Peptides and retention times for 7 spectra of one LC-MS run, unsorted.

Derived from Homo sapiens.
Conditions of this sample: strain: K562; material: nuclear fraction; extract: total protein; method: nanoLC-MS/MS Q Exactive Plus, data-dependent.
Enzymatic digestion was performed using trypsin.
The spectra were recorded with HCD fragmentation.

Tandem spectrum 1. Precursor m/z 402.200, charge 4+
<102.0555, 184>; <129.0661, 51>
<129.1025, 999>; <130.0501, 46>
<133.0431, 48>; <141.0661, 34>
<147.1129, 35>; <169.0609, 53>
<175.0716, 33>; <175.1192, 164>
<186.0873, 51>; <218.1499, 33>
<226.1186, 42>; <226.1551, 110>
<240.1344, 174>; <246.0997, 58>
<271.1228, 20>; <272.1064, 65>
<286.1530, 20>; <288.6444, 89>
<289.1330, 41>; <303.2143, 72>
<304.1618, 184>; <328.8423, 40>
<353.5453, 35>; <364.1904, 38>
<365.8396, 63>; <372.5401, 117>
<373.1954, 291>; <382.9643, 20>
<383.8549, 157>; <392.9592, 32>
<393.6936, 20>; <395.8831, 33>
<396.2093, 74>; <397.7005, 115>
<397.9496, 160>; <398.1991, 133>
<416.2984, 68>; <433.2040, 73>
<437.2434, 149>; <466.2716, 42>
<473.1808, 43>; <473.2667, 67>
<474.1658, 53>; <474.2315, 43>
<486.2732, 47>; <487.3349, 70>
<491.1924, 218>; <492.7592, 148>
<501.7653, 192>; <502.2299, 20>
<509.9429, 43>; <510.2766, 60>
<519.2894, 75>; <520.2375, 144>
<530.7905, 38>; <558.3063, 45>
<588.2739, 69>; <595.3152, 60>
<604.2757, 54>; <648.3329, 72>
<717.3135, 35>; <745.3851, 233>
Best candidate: C(cam)KSDIEKPKSEER [0.90]
Assigned peaks: {"y6++": 373.1954, "y6+": 745.3851, "b4+": 491.1924, "y8++": 501.7653, "imm(E)": 102.0555, "y2+": 304.1618, "y1+": 175.1192, "prec-NH3++++": 397.9496, "y7++": 437.2434, "y8-H2O++": 492.7592, "y4+": 520.2375, "prec-NH3++++ M+1": 398.1991, "y9+++": 372.5401, "prec-H2O++++": 397.7005, "internal KP": 226.1551, "y3+": 433.2040, "y5+": 648.3329, "b2-NH3+": 272.1064, "b4++": 246.0997, "b5+": 604.2757, "b4-NH3+": 474.1658, "a1+": 133.0431, "y9++": 558.3063, "b4-H2O+": 473.1808, "b2+": 289.1330, "y6-H2O++": 364.1904, "y4-H2O+": 502.2299, "b2-H2O+": 271.1228, "y2-H2O+": 286.1530}
RT (min): 18.5

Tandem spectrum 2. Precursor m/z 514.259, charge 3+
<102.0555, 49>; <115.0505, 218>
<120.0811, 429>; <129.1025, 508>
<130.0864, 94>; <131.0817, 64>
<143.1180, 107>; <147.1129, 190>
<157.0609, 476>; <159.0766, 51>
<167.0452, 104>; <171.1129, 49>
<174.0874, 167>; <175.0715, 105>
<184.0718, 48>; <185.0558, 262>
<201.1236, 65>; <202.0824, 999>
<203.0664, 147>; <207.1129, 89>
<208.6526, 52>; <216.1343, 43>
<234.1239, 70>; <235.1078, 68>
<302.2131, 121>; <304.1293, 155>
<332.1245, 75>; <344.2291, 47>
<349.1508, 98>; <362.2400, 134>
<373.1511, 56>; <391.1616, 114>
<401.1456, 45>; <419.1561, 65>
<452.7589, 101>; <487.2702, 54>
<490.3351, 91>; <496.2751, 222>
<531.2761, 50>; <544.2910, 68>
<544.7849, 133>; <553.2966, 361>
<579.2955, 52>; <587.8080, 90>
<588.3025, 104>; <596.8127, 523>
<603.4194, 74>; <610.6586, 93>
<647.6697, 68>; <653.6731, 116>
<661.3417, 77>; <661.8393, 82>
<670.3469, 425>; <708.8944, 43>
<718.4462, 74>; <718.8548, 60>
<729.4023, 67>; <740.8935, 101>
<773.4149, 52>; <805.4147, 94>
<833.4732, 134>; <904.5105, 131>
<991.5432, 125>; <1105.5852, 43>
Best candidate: SNFSNSADDIKSKK [0.99]
Assigned peaks: {"b2+": 202.0824, "y11++": 596.8127, "y1-H2O+": 129.1025, "imm(F)": 120.0811, "y12++": 670.3469, "y10++": 553.2966, "b2-NH3+": 185.0558, "y9++": 496.2751, "y1+": 147.1129, "a2+": 174.0874, "y7+": 833.4732, "y3+": 362.2400, "y10-NH3++": 544.7849, "y8+": 904.5105, "y9+": 991.5432, "y5++": 302.2131, "y11-NH3++": 588.3025, "y8++": 452.7589, "b3+": 349.1508, "y1-NH3+": 130.0864, "y4+": 490.3351, "y11-H2O++": 587.8080, "internal FS-CO": 207.1129, "y12-NH3++": 661.8393, "y12-H2O++": 661.3417, "b3-NH3+": 332.1245, "y6+": 718.4462, "y5+": 603.4194, "internal FS": 235.1078, "y10-H2O++": 544.2910, "b4-NH3+": 419.1561, "internal SA-CO": 131.0817, "y13-NH3++": 718.8548, "y9-H2O++": 487.2702, "internal SA": 159.0766, "b2-H2O+": 184.0718, "y3-H2O+": 344.2291, "internal KS": 216.1343, "y10+": 1105.5852}
RT (min): 19.6

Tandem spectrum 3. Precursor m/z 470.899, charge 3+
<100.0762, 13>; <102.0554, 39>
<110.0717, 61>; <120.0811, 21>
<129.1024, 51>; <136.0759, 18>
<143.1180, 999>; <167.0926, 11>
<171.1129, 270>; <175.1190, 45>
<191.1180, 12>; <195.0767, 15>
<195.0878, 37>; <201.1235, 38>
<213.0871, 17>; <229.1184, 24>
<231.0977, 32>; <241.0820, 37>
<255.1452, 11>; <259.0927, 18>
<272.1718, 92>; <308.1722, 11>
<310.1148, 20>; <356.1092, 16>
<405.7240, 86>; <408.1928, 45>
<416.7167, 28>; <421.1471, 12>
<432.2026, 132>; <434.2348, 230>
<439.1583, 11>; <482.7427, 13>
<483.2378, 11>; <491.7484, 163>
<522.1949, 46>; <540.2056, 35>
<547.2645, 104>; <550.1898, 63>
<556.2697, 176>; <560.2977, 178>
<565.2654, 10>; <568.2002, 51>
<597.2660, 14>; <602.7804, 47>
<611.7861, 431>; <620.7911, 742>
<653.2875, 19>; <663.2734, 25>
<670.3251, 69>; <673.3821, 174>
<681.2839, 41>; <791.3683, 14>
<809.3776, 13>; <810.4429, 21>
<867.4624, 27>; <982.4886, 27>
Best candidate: AVEEDGHLKC(cam)PR [0.99]
Assigned peaks: {"a2+": 143.1180, "y10++": 620.7911, "y10-H2O++": 611.7861, "b2+": 171.1129, "y7++": 434.2348, "y4+": 560.2977, "y9++": 556.2697, "y5+": 673.3821, "y8++": 491.7484, "y3+": 432.2026, "y9-H2O++": 547.2645, "y2+": 272.1718, "y6++": 405.7240, "y11++": 670.3251, "imm(H)": 110.0717, "y1+": 175.1190, "imm(E)": 102.0554, "internal VE-CO": 201.1235, "internal EE-H2O": 241.0820, "internal GH": 195.0878, "internal EE-CO": 231.0977, "y8+": 982.4886, "y7+": 867.4624, "internal VE": 229.1184, "y6+": 810.4429, "internal DGH": 310.1148, "internal EE": 259.0927, "y8-H2O++": 482.7427, "y2-NH3+": 255.1452, "internal GH-CO": 167.0926, "y8-NH3++": 483.2378, "internal GHL": 308.1722, "internal EDGH": 439.1583}
RT (min): 19.4

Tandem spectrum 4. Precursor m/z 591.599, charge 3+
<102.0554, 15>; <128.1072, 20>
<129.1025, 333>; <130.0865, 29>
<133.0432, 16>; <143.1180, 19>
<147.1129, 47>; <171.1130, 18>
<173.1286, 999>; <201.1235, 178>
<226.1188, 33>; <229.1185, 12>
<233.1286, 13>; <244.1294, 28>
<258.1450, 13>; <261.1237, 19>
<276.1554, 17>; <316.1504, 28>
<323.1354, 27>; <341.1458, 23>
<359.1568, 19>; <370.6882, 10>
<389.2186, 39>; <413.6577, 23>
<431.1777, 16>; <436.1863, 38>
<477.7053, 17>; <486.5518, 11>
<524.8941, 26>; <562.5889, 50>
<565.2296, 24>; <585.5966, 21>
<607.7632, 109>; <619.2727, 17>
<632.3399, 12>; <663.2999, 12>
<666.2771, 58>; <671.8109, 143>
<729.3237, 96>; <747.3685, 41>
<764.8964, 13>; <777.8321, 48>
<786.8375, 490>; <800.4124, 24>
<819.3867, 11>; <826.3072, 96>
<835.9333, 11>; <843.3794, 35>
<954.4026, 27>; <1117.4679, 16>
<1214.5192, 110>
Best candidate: SLDDKPYKC(cam)TEC(cam)EK [0.99]
Assigned peaks: {"a2+": 173.1286, "y12++": 786.8375, "y1-H2O+": 129.1025, "b2+": 201.1235, "y10++": 671.8109, "y9+": 1214.5192, "y9++": 607.7632, "y6+": 826.3072, "y11++": 729.3237, "y5+": 666.2771, "y13+++": 562.5889, "y12-H2O++": 777.8321, "y1+": 147.1129, "internal KPY": 389.2186, "y3+": 436.1863, "y13++": 843.3794, "y1-NH3+": 130.0865, "b3+": 316.1504, "internal DK": 244.1294, "y7+": 954.4026, "y12+++": 524.8941, "y4+": 565.2296, "y6++": 413.6577, "prec-H2O+++": 585.5966, "internal DDK": 359.1568, "internal PY": 261.1237, "y2+": 276.1554, "y7++": 477.7053, "b4+": 431.1777, "y8+": 1117.4679, "imm(C(cam))": 133.0432, "imm(E)": 102.0554, "internal PY-CO": 233.1286, "y2-H2O+": 258.1450, "y10-NH3++": 663.2999, "internal LD": 229.1185, "b7+": 819.3867, "y11+++": 486.5518}
RT (min): 19.7

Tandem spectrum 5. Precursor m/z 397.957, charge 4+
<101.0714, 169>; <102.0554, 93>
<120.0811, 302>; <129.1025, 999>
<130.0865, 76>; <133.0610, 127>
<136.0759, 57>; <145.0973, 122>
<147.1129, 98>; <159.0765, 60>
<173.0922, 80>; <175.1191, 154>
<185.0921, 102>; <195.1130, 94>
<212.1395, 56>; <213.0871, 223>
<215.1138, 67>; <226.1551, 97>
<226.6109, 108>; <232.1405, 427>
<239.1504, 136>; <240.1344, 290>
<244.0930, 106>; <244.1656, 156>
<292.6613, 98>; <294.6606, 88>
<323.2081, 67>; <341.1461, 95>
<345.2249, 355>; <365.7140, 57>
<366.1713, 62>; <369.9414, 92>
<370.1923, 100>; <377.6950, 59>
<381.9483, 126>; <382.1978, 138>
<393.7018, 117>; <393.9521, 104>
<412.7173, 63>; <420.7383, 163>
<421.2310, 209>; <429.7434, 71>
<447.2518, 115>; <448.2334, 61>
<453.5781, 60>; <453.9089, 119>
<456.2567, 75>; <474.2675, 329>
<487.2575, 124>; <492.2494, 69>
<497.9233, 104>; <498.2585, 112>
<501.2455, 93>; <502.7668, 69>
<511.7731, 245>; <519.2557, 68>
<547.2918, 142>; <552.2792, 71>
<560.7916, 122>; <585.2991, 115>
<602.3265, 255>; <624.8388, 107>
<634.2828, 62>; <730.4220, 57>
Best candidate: PDQKFDQKQELGR [0.99]
Assigned peaks: {"y2+": 232.1405, "y3+": 345.2249, "y4+": 474.2675, "imm(F)": 120.0811, "y5+": 602.3265, "b2+": 213.0871, "y7-NH3++": 421.2310, "imm(Q)": 101.0714, "y7-H2O++": 420.7383, "y1+": 175.1191, "y8++": 487.2575, "y9++": 560.7916, "prec-NH3++++": 393.7018, "y5-NH3+": 585.2991, "y12+++ M+1": 498.2585, "b4-NH3++": 226.6109, "y10++": 624.8388, "internal DQ": 244.0930, "y12+++": 497.9233, "prec-NH3++++ M+1": 393.9521, "a2+": 185.0921, "y5-H2O++": 292.6613, "b3+": 341.1461, "imm(E)": 102.0554, "y4-H2O+": 456.2567, "y7++": 429.7434, "y9-NH3++": 552.2792, "internal DQKF": 519.2557, "y2-NH3+": 215.1138, "b6++": 366.1713, "y6++": 365.7140, "y6+": 730.4220}
RT (min): 20.5

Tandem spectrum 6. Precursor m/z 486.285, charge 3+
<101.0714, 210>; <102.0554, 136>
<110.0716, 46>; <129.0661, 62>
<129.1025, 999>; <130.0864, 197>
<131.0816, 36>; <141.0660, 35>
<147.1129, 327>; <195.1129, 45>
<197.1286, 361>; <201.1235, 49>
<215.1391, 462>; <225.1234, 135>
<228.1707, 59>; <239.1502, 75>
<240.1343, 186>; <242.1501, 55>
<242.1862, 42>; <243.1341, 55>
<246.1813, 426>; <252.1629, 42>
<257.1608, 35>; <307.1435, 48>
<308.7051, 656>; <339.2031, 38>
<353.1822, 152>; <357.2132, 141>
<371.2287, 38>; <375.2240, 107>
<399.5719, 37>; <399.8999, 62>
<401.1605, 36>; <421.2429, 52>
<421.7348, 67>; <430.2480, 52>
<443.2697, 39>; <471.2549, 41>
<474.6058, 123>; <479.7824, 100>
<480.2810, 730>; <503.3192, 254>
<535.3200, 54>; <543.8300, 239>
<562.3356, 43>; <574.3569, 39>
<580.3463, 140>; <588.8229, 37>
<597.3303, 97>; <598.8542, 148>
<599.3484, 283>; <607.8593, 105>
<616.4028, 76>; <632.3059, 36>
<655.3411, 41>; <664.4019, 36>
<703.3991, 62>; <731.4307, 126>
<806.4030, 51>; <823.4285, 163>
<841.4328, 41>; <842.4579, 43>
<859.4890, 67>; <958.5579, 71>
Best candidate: ELQKVQDIKEVK [0.99]
Assigned peaks: {"y1-H2O+": 129.1025, "prec-H2O+++": 480.2810, "y5++": 308.7051, "a2+": 215.1391, "y2+": 246.1813, "y1+": 147.1129, "y10-NH3++": 599.3484, "y4+": 503.3192, "y9++": 543.8300, "imm(Q)": 101.0714, "y1-NH3+": 130.0864, "b7-H2O+": 823.4285, "b3-H2O+": 353.1822, "y10-H2O++": 598.8542, "y3-H2O+": 357.2132, "b5-H2O+": 580.3463, "a1+": 102.0554, "b2-H2O+": 225.1234, "y6+": 731.4307, "y3+": 375.2240, "y10++": 607.8593, "y8++": 479.7824, "b10-H2O++": 597.3303, "y5+": 616.4028, "y8+": 958.5579, "y7+": 859.4890, "y7-NH3++": 421.7348, "y2-H2O+": 228.1707, "internal LQ": 242.1501, "b2+": 243.1341, "y9-NH3++": 535.3200, "y7-H2O++": 421.2429, "y7++": 430.2480, "y7-NH3+": 842.4579, "y4++": 252.1629, "internal IK": 242.1862, "internal KVQD": 471.2549, "y11+++": 443.2697, "internal IKE": 371.2287, "y11++": 664.4019, "internal QK": 257.1608}
RT (min): 26.6

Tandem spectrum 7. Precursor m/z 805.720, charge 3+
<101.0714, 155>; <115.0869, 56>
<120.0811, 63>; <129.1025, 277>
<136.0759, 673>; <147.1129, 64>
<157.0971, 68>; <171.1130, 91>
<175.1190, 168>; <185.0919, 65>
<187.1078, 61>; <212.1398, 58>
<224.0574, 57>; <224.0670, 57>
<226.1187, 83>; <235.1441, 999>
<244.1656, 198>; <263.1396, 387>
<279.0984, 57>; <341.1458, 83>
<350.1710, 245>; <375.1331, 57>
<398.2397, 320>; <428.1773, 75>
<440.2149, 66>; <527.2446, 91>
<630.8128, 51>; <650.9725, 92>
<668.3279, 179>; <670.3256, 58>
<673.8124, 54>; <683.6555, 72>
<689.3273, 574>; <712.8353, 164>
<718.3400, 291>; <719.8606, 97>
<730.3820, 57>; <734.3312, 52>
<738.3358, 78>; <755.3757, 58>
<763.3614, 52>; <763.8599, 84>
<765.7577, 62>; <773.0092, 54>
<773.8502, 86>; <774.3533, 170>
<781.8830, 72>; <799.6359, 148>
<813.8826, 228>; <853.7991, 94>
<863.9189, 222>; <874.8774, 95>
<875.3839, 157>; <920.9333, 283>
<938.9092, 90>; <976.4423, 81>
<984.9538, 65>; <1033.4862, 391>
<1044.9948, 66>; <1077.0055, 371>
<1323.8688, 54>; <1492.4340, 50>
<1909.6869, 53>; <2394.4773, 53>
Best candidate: YVSPQDVTTM(ox)QTC(cam)NTKFPGPK [0.99]
Assigned peaks: {"a2+": 235.1441, "imm(Y)": 136.0759, "y18+++": 689.3273, "y18++": 1033.4862, "b2+": 263.1396, "y19++": 1077.0055, "y4+": 398.2397, "y19+++": 718.3400, "y16++": 920.9333, "y1-H2O+": 129.1025, "b3+": 350.1710, "y14++": 813.8826, "y2+": 244.1656, "y12++": 712.8353, "imm(Q)": 101.0714, "y13++ M+1": 763.8599, "internal PQ": 226.1187, "internal PQD": 341.1458, "y17-NH3++": 976.4423, "internal SPQD": 428.1773, "y14-CH4SO++": 781.8830, "internal SP-CO": 157.0971, "internal PQDV": 440.2149, "y17++": 984.9538, "internal SP": 185.0919, "y1+": 147.1129, "imm(F)": 120.0811, "internal VS": 187.1078, "y13++": 763.3614}
RT (min): 60.4